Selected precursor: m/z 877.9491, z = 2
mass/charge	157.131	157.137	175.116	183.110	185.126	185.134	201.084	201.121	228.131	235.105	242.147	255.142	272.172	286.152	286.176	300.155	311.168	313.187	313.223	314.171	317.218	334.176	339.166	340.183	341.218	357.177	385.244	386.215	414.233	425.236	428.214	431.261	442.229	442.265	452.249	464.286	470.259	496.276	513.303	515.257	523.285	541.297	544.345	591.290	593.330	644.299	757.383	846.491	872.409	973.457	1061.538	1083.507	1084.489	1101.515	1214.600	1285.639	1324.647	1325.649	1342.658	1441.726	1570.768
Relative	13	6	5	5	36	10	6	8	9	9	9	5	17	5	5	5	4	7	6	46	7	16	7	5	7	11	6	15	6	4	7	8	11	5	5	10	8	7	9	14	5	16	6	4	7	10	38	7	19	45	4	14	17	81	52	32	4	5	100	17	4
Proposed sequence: LAEVGAIQTDLEENPR (prob. 99%)
Elemental formula: C74H123N21O28
Calculated mass: 1753.8846 Da
Mass error: -0.6 ppm
Backbone bonds with an ion: 14 of 15
Source protein: Phosducin-like protein 2 (PDCL2, Q8N4E4)
Organism: Homo sapiens
Observed mass: 1753.884 Da
Explained peaks: 175.116 = y1; 272.172 = y2; 386.215 = y3; 515.257 = y4; 644.299 = y5; 757.383 = y6; 872.409 = y7; 973.457 = y8; 1101.515 = y9; 1214.600 = y10; 1285.639 = y11; 1342.658 = y12; 1441.726 = y13; 1570.768 = y14; 185.126 = b2; 314.171 = b3; 470.259 = b5; 541.297 = b6; 255.142 = y2-NH3; 1083.507 = y9-H2O; 1084.489 = y9-NH3; 1324.647 = y12-H2O; 452.249 = b5-H2O; 523.285 = b6-H2O; 157.131 = a2; 286.176 = a3; 442.265 = a5; 513.303 = a6; 300.155 = int AEV; 313.187 = int AIQ; 341.218 = int VGAI; 357.177 = int AEVG; 414.233 = int AIQT; 1325.649 = y12-H2O isotope

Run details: The sample was taken from Homo sapiens. Sample conditions: clinical group: histologically normal; time: adult; material: testis; extract: basic reversed-phase peptide fractionation; method: basic reversed-phase fractionation, LTQ Orbitrap Elite; fraction: 01. Protease for the digest: trypsin. Fragmentation: HCD.